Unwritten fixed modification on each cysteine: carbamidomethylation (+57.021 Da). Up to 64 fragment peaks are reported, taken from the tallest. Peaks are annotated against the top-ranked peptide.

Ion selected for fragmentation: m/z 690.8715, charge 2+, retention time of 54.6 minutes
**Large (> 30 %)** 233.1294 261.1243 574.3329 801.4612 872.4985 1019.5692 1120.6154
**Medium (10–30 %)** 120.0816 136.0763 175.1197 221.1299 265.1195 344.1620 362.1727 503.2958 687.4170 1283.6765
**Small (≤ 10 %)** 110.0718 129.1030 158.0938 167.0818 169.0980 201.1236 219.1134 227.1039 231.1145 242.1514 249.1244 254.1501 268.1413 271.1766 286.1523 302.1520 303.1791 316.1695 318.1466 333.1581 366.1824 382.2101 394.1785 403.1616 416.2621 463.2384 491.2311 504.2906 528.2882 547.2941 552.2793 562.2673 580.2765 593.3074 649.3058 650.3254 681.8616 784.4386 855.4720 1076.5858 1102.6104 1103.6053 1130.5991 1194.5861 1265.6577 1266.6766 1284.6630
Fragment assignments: F immonium = 120.0816 | Y immonium = 136.0763 | y1-NH3 = 158.0938 | y1 = 175.1197 | int. SL = 201.1236 | int. FA = 219.1134 | int. TF-CO = 221.1299 | int. TF-H2O = 231.1145 | a2 = 233.1294 | int. LQ = 242.1514 | int. TF = 249.1244 | b2 = 261.1243 | int. YT = 265.1195 | y2-NH3 = 286.1523 | y2 = 303.1791 | int. FAN = 333.1581 | b3-H2O = 344.1620 | b3 = 362.1727 | y3 = 416.2621 | b4-H2O = 491.2311 | y4 = 503.2958 | b5-H2O = 562.2673 | y5 = 574.3329 | b5 = 580.2765 | precursor-H2O 2+ = 681.8616 | y6 = 687.4170 | y7-NH3 = 784.4386 | y7 = 801.4612 | y8-NH3 = 855.4720 | y8 = 872.4985 | y9 = 1019.5692 | y10-H2O = 1102.6104 | y10-H2O isotope = 1103.6053 | y10 = 1120.6154 | y11-H2O = 1265.6577 | y11 = 1283.6765
Peptide call: PYTFANLASLQR, 99%
Elemental formula: C63H97N17O18
Precursor error: +6.3 ppm
Matched intensity: 89%
Bonds covered: 11 of 11

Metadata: The sample analysed here came from Homo sapiens. Precursors were fragmented using HCD.